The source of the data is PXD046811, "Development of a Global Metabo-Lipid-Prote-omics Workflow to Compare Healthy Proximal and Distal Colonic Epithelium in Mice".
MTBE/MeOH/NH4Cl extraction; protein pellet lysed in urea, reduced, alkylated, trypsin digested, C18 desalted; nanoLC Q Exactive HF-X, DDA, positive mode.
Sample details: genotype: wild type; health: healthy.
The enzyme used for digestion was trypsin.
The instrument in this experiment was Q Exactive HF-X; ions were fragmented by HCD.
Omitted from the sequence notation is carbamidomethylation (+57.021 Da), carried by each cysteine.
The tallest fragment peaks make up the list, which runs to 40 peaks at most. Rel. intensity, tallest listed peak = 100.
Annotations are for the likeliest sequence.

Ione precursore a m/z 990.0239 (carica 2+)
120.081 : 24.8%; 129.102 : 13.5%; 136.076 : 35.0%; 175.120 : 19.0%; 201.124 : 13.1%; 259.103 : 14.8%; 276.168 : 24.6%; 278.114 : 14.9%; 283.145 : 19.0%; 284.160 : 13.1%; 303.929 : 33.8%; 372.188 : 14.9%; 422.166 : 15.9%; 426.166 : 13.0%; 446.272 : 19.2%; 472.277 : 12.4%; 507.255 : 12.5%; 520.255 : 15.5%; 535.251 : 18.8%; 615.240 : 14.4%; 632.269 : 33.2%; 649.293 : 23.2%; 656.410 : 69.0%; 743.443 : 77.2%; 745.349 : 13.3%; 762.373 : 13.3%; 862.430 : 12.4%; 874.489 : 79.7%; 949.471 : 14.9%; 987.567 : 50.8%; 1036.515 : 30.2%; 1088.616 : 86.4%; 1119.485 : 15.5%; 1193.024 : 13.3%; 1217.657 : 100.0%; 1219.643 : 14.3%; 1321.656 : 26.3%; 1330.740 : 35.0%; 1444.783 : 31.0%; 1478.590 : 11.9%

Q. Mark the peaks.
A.
mz,ion
175.120,y1 +R
276.168,y2 +T
446.272,y4 +GI
656.410,y6 +PL
743.443,y7 +S
874.489,y8 +M
987.567,y9 +L
1088.616,y10 +T
1217.657,y11 +E
1330.740,y12 +L
1444.783,y13 +N
201.124,b2 +IS
372.188,b4 +GN
535.251,b5 +Y
649.293,b6 +N
762.373,b7 +L
632.269,b6-NH3
745.349,b7-NH3
507.255,a5
259.103,SGN internal
278.114,NY internal
422.166,SGNY internal
136.076,Y immonium

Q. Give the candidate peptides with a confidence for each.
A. ISGNYNLETLMSPLGITR, 99%

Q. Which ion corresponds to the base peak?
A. That's y11 at m/z 1217.657, in other words the last 11 residues (ETLMSPLGITR), charge 1+.

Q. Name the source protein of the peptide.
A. Alpha-1-antitrypsin 1-5 (Serpina1e, Q00898), residues 311 to 328.

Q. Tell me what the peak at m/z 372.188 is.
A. The signal at m/z 372.188 is annotated b4: the first 4 residues (ISGN), charge 1+.

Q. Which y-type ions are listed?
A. y1, y2, y4, y6, y7, y8, y9, y10, y11, y12 and y13.